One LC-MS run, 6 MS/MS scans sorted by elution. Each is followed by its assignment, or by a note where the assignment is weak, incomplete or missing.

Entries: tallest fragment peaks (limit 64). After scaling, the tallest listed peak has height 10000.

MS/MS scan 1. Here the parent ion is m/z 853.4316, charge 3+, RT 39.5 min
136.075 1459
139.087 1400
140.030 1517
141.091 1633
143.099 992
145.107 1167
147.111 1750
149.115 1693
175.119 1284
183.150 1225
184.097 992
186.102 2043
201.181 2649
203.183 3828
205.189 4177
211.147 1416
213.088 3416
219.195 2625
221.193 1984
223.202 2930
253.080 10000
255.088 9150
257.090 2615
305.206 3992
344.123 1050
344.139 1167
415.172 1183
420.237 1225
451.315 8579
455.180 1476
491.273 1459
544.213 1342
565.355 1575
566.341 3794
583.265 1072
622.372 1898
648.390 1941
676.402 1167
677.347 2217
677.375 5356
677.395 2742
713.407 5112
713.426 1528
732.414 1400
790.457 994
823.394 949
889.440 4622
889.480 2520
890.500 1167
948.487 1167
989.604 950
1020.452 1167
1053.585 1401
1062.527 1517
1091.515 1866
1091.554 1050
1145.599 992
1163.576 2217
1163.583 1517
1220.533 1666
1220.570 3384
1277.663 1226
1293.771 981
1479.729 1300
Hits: unknown

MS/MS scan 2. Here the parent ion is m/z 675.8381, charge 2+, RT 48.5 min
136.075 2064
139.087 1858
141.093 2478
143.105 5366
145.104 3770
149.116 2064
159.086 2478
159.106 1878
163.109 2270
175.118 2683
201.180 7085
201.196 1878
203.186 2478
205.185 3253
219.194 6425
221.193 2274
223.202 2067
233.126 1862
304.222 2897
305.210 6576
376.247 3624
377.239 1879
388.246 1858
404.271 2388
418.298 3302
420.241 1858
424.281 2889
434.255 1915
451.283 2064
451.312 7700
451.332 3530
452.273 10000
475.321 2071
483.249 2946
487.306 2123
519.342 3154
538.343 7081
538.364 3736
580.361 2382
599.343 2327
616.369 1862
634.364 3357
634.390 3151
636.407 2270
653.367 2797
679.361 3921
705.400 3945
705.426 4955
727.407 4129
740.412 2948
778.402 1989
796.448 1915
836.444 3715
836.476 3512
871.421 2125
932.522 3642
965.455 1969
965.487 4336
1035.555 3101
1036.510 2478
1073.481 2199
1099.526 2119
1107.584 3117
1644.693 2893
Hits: not identified

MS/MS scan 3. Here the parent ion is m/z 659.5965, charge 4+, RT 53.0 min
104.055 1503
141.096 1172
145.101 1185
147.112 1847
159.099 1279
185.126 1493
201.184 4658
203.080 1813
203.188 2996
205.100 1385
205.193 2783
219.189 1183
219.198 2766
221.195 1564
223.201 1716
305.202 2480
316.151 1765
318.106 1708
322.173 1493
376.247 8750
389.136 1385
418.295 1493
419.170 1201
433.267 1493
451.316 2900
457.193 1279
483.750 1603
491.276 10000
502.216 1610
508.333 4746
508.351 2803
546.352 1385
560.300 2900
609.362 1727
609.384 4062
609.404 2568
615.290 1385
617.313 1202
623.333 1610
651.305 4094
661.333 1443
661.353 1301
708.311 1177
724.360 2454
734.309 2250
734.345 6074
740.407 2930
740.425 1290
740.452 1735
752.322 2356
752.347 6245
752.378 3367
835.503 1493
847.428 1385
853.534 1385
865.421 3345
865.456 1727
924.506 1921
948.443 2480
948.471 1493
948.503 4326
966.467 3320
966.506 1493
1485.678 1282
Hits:
* (+304.21)-ADC(+57.02)TITMADSDLLALMTGK(+304.21), 99%
Peak labels: 104.055 = Imm-M | 316.151 = internal-SDL | 376.247 = b1 | 451.316 = y1 | 491.276 = b2 | 508.333 = y2 | 609.384 = y3 | 651.305 = b3 | 724.360 = a4 | 734.345 = b4-H2O | 740.425 = y4 | 752.347 = b4 | 835.503 = y5-H2O | 847.428 = b5-H2O | 948.471 = b6-H2O

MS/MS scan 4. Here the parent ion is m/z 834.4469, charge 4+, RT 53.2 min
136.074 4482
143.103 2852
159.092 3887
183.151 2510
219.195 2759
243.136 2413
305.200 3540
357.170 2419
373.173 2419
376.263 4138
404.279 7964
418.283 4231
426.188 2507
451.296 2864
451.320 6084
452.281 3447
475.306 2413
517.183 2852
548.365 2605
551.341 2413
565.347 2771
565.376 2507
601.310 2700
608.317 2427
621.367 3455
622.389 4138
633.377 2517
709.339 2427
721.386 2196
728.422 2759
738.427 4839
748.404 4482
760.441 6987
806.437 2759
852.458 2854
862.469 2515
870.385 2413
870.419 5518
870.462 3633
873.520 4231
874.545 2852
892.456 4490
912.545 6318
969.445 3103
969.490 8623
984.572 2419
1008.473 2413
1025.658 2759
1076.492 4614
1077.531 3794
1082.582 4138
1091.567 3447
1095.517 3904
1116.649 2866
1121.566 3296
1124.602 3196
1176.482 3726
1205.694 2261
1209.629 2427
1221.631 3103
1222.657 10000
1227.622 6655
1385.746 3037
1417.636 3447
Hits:
* (+304.21)-M(+15.99)LLFSFYIC(+57.02)RSQGTERLHNLPK(+304.21), 50%
Peak labels: 136.074 = Imm-Y | 451.320 = y1 | 548.365 = y2 | 912.545 = y5 | 1025.658 = y6 | 1077.531 = b15²⁺ | 1222.657 = b7 | 1385.746 = y20²⁺

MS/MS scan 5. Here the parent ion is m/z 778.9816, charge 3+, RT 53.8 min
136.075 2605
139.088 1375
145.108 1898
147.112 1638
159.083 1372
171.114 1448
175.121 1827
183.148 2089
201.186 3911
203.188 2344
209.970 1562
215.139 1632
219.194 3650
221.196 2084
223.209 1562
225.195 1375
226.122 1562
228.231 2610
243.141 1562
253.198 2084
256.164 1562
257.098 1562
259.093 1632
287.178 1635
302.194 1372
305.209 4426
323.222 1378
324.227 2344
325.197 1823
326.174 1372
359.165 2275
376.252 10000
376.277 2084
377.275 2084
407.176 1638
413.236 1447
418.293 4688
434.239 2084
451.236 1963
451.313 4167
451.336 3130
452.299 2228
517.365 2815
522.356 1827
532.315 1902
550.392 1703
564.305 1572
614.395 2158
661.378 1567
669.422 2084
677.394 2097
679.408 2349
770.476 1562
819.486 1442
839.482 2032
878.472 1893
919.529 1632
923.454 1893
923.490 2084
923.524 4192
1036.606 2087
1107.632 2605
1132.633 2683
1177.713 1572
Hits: unidentified

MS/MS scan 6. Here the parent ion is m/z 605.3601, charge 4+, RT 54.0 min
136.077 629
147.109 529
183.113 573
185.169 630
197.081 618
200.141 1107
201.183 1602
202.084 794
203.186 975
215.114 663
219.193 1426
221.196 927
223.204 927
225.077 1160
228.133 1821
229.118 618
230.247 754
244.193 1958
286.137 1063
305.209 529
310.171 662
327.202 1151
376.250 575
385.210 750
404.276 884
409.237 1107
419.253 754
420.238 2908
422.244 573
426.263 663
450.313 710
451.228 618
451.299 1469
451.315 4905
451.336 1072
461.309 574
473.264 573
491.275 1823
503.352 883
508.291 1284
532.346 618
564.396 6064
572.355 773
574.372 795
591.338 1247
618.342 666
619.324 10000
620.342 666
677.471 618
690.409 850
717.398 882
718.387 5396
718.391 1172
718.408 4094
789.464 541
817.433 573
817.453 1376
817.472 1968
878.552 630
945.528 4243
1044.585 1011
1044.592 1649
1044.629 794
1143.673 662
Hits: no confident match

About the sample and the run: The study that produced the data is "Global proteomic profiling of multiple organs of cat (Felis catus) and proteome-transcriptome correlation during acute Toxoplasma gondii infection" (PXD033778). Material from Felis catus was analysed. The sample: time: 7 days post-infection. Proteins were cut into peptides with trypsin. Analysis was carried out on TripleTOF 5600.